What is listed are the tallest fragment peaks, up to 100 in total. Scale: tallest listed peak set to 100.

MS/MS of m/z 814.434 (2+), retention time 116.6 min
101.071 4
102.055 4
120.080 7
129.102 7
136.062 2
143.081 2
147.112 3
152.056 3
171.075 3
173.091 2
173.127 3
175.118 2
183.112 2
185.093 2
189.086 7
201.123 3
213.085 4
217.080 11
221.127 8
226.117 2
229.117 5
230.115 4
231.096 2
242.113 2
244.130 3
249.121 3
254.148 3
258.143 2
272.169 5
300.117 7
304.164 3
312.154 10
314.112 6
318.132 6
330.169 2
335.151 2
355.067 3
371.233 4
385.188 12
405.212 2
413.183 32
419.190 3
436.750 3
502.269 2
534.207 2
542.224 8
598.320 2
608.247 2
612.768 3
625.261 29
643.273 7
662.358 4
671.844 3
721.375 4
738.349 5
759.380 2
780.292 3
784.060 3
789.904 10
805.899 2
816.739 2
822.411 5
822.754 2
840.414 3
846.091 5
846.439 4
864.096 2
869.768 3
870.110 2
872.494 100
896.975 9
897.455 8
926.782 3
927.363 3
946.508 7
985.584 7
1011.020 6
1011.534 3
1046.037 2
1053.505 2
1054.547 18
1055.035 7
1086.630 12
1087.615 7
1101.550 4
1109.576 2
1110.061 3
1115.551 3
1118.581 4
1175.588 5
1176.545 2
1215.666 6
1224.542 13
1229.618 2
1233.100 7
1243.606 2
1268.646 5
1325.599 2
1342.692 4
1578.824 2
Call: C[Pyro-carbamidomethyl]GLVETIPIYQVPR, 70% or anything else, 30%
Precursor neutral mass: 1626.853 Da
Peak annotations:
Imm-Q	101.07
Imm-E	102.06
y1	175.12
y2	272.17
b3	314.11
a4	385.19
int(IYQ)	405.21
b4	413.18
y7^2+	436.75
b5	542.22
b6-H2O	625.26
b6	643.27
y5	662.36
b7-H2O	738.35
y7	872.49
y8	985.58
y9	1086.63
y10	1215.67

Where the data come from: Protein digestion was performed with trypsin. Instrument: Orbitrap Exploris 480 (fragmentation by HCD).